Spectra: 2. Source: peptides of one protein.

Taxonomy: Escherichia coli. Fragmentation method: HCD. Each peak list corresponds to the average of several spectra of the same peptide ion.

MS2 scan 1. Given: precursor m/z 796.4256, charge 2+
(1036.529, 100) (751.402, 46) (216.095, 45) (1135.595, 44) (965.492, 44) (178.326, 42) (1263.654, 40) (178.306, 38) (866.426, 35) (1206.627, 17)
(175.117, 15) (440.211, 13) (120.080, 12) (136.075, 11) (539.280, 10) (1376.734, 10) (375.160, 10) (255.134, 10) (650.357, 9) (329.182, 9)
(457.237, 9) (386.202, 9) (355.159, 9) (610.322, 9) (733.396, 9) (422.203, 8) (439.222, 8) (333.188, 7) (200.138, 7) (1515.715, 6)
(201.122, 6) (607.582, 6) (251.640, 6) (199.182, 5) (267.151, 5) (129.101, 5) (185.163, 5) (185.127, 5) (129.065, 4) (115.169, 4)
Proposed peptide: TNLGAVAVDTGIFTGR (0.99)
What each peak is: {"Imm-F": 120.080, "internal GA": 129.065, "y1": 175.117, "b2": 216.095, "b3": 329.182, "y3": 333.188, "b4": 386.202, "b5-H2O": 439.222, "b5-NH3": 440.211, "b5": 457.237, "b6-NH3": 539.280, "y6": 650.357, "y7-H2O": 733.396, "y7": 751.402, "y8": 866.426, "y9": 965.492, "y10": 1036.529, "y11": 1135.595, "y12": 1206.627, "y13": 1263.654, "y14": 1376.734}

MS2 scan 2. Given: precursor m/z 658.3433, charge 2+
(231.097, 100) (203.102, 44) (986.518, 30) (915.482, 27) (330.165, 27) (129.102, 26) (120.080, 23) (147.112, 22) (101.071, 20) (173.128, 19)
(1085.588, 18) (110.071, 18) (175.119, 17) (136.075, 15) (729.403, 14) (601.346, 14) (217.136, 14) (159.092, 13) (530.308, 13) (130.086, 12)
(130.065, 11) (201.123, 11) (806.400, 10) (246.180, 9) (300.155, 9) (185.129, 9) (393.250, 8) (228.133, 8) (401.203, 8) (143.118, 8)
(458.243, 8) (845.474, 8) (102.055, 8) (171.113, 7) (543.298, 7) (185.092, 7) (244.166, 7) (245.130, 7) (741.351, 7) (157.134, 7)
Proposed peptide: TEVAWQAHFVK (0.99)
What each peak is: {"Imm-Q": 101.071, "Imm-E": 102.055, "Imm-H": 110.071, "Imm-F": 120.080, "y1-H2O": 129.102, "y1-NH3": 130.086, "internal VA-CO": 143.118, "y1": 147.112, "Imm-W": 159.092, "internal VA": 171.113, "a2": 203.102, "b2": 231.097, "y2": 246.180, "internal EVA": 300.155, "b3": 330.165, "y3": 393.250, "b4": 401.203, "y7²⁺": 458.243, "y4": 530.308, "y9²⁺": 543.298, "y5": 601.346, "y6": 729.403, "y7": 915.482, "y8": 986.518, "y9": 1085.588}

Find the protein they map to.
Phosphoenolpyruvate carboxykinase (ATP) (pckA, P22259).

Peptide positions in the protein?
TNLGAVAVDTGIFTGR (50-65), TEVAWQAHFVK (139-149).

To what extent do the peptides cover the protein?
5% coverage, from 27 of 540 residues.